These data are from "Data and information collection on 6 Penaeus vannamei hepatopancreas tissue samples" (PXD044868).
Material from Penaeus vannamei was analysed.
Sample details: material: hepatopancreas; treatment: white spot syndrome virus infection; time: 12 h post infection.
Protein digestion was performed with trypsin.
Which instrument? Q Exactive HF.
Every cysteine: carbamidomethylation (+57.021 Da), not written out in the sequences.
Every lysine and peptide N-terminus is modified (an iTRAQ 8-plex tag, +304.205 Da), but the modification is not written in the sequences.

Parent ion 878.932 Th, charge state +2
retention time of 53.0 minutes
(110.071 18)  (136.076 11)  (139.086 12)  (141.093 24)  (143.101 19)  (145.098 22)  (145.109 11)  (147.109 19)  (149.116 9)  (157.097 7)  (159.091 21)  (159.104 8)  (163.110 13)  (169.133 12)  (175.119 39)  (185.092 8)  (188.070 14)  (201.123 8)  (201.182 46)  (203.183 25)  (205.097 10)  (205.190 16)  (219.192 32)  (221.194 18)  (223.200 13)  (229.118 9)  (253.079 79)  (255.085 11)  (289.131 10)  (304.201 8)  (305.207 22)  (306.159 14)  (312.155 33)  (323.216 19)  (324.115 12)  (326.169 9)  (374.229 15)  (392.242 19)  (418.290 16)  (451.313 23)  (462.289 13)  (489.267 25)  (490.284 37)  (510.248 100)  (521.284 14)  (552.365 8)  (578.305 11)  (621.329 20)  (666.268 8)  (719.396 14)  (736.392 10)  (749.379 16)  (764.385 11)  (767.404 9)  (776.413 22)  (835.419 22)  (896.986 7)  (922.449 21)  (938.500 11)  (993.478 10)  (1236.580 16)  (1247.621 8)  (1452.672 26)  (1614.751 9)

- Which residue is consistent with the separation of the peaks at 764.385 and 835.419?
  Measured gap 71.034 versus residue mass 71.037: a match to alanine (A).

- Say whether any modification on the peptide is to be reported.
  No modification to report.

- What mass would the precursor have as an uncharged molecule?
  The m/z less the proton mass (1.00728), all multiplied by 2, is 1755.849 Da.

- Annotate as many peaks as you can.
  159.091 -> immonium W; 175.119 -> y1; 289.131 -> y2-NH3; 306.159 -> y2; 326.169 -> internal PLD; 392.242 -> b1; 510.248 -> y4; 521.284 -> b2; 578.305 -> b3; 736.392 -> a4; 764.385 -> b4; 835.419 -> b5; 922.449 -> b6; 993.478 -> y9; 1236.580 -> y11; 1247.621 -> b9

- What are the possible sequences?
  1. SEGWASPLDGFMR | 0.99

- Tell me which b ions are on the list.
  b1, b2, b3, b4, b5, b6 and b9.

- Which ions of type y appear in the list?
  y1, y2, y4, y9 and y11.

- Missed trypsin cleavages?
  None present.